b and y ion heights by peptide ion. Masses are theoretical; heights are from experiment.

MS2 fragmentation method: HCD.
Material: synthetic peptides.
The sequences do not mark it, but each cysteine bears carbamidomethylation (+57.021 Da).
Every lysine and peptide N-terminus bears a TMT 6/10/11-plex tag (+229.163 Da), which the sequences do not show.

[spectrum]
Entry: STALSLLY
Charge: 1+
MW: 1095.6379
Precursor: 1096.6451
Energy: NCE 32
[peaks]
295.165|0.03 y2
317.202|0.16 b1
418.250|0.28 b2
489.287|0.76 b3
602.371|0.69 b4
689.403|1.00 b5
802.487|0.56 b6
915.571|0.25 b7

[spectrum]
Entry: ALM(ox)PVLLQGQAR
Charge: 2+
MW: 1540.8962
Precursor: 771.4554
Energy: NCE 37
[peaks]
175.119|0.24 y1
246.156|0.04 y2
301.207|0.78 b1
374.215|0.02 y3
414.291|0.73 b2
431.236|0.10 y4
491.296|0.01 y9++
559.295|0.08 y5
561.327|0.21 b3
672.379|0.12 y6
757.448|0.07 b5
785.463|0.13 y7
870.532|0.08 b6
884.531|0.05 y8
981.584|1.00 y9
983.616|0.06 b7
1111.675|0.02 b8
1128.619|0.04 y10
1241.703|0.02 y11

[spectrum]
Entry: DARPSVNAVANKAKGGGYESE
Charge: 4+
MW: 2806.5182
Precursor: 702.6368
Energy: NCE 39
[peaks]
148.060|0.33 y1
235.092|0.37 y2
286.671|0.45 b3++
335.198|0.03 b4++
345.197|1.00 b1
364.135|0.02 y3
378.714|0.07 b5++
416.234|0.17 b2
428.248|0.05 b6++
485.269|0.30 b7++
520.788|0.35 b8++
561.330|0.10 b12+++
570.322|0.24 b9++
572.335|0.12 b3
585.009|0.05 b13+++
605.841|0.15 b10++
662.862|0.09 b11++
669.388|0.05 b4
704.095|0.02 b14+++
742.411|0.06 y10++
761.116|0.03 b17+++
798.104|0.04 y19+++
799.433|0.07 y11++
815.471|0.03 b18+++
821.783|0.22 y20+++
834.951|0.12 y12++
855.489|0.04 b6
858.485|0.02 b19+++
877.010|0.03 b13++
884.486|0.48 y13++
920.004|0.06 y14++
977.026|0.09 y15++
1040.569|0.04 b8
1055.521|0.09 y8
1112.660|0.02 b16++
1118.602|0.07 y18++
1126.558|0.07 y9
1139.637|0.04 b9
1210.674|0.02 b10
1324.717|0.02 b11

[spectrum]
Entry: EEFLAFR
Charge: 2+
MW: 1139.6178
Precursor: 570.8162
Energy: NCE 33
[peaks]
175.119|1.00 y1
322.187|0.07 y2
359.213|0.22 b1
393.224|0.07 y3
488.255|0.35 b2
506.309|0.07 y4
635.324|0.46 b3
653.377|0.26 y5
748.408|0.58 b4
782.420|0.20 y6
819.445|0.91 b5
966.513|0.23 b6